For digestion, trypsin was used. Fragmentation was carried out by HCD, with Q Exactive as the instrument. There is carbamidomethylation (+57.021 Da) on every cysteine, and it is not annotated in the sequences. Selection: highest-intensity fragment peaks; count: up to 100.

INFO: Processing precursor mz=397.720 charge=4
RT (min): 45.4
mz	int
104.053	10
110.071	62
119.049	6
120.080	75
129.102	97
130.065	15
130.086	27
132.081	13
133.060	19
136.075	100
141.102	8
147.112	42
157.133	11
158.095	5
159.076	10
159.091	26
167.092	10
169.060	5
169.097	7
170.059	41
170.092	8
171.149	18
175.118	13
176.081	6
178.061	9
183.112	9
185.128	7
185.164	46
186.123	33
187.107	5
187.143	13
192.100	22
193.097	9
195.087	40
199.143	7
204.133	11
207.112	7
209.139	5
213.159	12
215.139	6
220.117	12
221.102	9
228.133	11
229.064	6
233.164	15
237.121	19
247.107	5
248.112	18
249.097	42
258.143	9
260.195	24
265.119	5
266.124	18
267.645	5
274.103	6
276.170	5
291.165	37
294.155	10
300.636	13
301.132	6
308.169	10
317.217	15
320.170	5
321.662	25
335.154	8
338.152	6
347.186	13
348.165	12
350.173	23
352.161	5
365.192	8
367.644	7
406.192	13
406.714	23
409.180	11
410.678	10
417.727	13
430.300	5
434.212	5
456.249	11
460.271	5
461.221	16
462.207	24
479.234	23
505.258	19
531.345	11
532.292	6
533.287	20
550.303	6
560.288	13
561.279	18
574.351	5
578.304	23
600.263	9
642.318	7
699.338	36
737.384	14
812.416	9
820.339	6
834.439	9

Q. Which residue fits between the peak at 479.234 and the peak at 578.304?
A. Spacing 99.070 -> valine (V), residue mass 99.068.

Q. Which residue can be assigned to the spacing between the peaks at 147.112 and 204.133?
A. The gap comes to 57.021. The residue that fits is glycine (G), residue mass 57.021.

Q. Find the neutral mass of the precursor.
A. The value is 1586.851 Da, the product of (m/z − 1.00728) and 4.

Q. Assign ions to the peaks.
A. y1 +K = 147.112, y2 +G = 204.133, y3 +S = 291.165, y4 +D = 406.192, y5 +V = 505.258, y6 +H = 642.318, y6^2 = 321.662, y7 +G = 699.338, y7^2 = 350.173, y8 +I = 812.416, y8^2 = 406.714, y9^2 +V = 456.249, b2 +QH = 266.124, b3 +V = 365.192, b4 +N = 479.234, b5 +V = 578.304, y1-H2O = 129.102, y1-NH3 = 130.086, y2-H2O = 186.123, y2-NH3 = 187.107, y4-NH3^2 = 195.087, b2-H2O = 248.112, b2-NH3 = 249.097, b3-NH3 = 348.165, b4-H2O = 461.221, b4-NH3 = 462.207, b5-H2O = 560.288, b5-NH3 = 561.279, a5 = 550.303, internal GHV = 294.155, internal IGH = 308.169, internal HVD = 352.161, internal GHVD = 409.180, immonium H = 110.071

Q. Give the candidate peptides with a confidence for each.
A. QHVNVVVIGHVDSGK
Estimated confidence: 0.99

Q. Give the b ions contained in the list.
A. b2, b3, b4 and b5.

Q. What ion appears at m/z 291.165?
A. The peak at m/z 291.165 belongs to y3, i.e. the last 3 residues (SGK), charge 1+.

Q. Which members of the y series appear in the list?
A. y1, y2, y3, y4, y5, y6, y7, y8 and y9.

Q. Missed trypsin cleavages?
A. Count: 0.